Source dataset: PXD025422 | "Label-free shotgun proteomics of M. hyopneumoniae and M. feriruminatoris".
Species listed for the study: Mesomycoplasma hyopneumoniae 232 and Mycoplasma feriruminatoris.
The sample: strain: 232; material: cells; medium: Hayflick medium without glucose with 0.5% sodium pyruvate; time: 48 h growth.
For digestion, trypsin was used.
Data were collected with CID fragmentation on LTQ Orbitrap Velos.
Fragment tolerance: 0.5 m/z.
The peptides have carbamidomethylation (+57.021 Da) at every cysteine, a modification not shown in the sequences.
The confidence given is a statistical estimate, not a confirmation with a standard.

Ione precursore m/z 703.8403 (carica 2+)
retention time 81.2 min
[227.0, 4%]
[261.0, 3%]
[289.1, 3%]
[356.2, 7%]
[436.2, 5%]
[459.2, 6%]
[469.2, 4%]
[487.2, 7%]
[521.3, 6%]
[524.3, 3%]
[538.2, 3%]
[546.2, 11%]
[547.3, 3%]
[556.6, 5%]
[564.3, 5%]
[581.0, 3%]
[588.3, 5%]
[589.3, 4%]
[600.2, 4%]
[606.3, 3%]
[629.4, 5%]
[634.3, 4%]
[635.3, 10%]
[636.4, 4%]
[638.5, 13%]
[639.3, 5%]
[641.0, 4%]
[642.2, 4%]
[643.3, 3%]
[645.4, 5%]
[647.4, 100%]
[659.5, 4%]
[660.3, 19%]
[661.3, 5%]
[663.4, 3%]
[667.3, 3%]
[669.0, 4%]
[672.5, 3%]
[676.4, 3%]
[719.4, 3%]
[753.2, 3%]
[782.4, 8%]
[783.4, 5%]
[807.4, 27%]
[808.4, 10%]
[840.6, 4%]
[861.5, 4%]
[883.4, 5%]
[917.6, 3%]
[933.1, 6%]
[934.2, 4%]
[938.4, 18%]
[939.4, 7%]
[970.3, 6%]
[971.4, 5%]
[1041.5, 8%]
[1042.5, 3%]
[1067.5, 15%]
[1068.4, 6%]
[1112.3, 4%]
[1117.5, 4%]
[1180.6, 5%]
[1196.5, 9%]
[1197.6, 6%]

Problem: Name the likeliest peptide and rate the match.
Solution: IPEEMFNSGNIR, 0.99

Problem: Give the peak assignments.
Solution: 459.2: y4 | 546.2: y5 | 660.3: y6 | 807.4: y7 | 938.4: y8 | 1067.5: y9 | 1196.5: y10 | 647.4: y11^2+ | 469.2: b4 | 600.2: b5 | 638.5: y11-H2O^2+ | 719.4: a6 | 547.3: y5 isotope | 661.3: y6 isotope | 808.4: y7 isotope | 939.4: y8 isotope | 1068.4: y9 isotope | 1197.6: y10 isotope

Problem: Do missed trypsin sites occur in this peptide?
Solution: No missed cleavages.

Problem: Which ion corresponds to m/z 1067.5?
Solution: That peak, m/z 1067.5, is y9: the last 9 residues (EMFNSGNIR), charge 1+.

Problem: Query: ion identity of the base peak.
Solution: The ion at m/z 647.4 is y11^2+, corresponding to the last 11 residues (PEEMFNSGNIR), charge 2+.